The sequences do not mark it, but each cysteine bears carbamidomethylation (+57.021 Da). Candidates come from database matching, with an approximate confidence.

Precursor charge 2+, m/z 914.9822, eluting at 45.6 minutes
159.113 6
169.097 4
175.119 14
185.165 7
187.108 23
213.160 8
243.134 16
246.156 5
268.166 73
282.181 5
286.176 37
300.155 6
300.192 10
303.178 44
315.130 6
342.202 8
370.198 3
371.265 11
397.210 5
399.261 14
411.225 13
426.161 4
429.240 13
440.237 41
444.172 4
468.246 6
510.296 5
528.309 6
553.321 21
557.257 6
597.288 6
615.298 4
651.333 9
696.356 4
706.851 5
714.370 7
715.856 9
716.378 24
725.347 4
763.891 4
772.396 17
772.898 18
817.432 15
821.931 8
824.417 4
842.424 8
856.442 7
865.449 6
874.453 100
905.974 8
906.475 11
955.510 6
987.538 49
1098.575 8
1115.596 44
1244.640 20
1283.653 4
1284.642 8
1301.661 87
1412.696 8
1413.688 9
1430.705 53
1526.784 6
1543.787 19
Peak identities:
159.113  a2
169.097  b2-18
175.119  y1
185.165  internal VL-28
187.108  b2
213.160  internal VL
243.134  internal LE
246.156  y2
268.166  b3-18
282.181  internal SVL-18
286.176  b3
300.155  internal LEG
300.192  internal SVL
303.178  y3
315.130  internal GEQ
342.202  internal VLE
371.265  a4
399.261  b4
429.240  internal SVLE
440.237  y4
444.172  internal EGEQ
510.296  b5-18
553.321  y5
651.333  y12^2+
696.356  b7-18
706.851  y13-18^2+
714.370  b7
715.856  y13^2+
716.378  y6
763.891  b14^2+
772.396  y14^2+
772.898  y14^2+ isotope
817.432  y7
821.931  y15^2+
824.417  b8-18
842.424  b8
856.442  y8-18
865.449  y16^2+
874.453  y8
905.974  precursor-18^2+
906.475  precursor-17^2+
955.510  b9
987.538  y9
1098.575  y10-17
1115.596  y10
1244.640  y11
1283.653  y12-18
1284.642  y12-17
1301.661  y12
1412.696  y13-18
1413.688  y13-17
1430.705  y13
1526.784  b14
1543.787  y14
Suggested sequence: VSVLEGEQLGTYLHGAR (99%)
Modified residues: none
Elemental formula: C80H129N23O26
Theoretical neutral mass: 1827.9479 Da
Error: +1.1 ppm
Cleavages seen: 16 of 16
Protein: Elongation factor Ts (tsf, Q7N8P6)
Protein's organism: Photorhabdus laumondii

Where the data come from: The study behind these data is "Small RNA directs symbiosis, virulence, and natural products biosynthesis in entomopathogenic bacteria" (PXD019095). In terms of species, the sample is from Photorhabdus laumondii. Protease used: trypsin. Instrument used: Q Exactive.